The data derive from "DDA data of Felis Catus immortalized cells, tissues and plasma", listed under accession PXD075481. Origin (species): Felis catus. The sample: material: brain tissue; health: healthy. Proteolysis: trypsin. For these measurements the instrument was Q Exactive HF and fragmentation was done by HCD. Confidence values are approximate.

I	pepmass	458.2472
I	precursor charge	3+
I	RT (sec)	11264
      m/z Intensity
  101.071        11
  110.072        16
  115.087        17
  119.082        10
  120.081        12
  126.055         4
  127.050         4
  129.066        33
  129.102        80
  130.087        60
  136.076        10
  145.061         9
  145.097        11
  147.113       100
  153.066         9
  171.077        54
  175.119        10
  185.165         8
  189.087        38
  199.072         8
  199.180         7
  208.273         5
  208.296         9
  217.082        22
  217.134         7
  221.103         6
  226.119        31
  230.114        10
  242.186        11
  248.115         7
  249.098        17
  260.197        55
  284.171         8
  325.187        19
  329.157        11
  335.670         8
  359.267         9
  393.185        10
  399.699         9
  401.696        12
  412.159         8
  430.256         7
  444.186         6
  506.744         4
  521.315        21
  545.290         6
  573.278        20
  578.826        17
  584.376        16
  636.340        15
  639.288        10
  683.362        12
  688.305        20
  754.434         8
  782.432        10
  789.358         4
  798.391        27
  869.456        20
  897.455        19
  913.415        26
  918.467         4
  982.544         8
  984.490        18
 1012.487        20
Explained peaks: 147.113 y1 +K, 260.197 y2 +I, 359.267 y3 +V, 584.376 y5 +PQ, 521.315 y9 2+, 578.826 y10 2+ +D, 636.340 y11 2+ +D, 217.082 b2 +TD, 789.358 b7, 129.102 y1-H2O, 130.087 y1-NH3, 242.186 y2-H2O, 199.072 b2-H2O, 189.087 a2, 325.187 int(PQV), 329.157 int(DGR), 444.186 int(DDGR), 101.071 Imm-Q, 120.081 Imm-F
ID: TDDGRPFPQVIK
P(correct): 99%
Error: +3.7 ppm
Matched intensity: 47%
Cleavages seen: 7 of 11
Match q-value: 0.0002
Protein match: Fructose-bisphosphate aldolase (ALDOA, A0ABI7ZTN8)
Organism: Felis catus
Observed mass: 1371.720 Da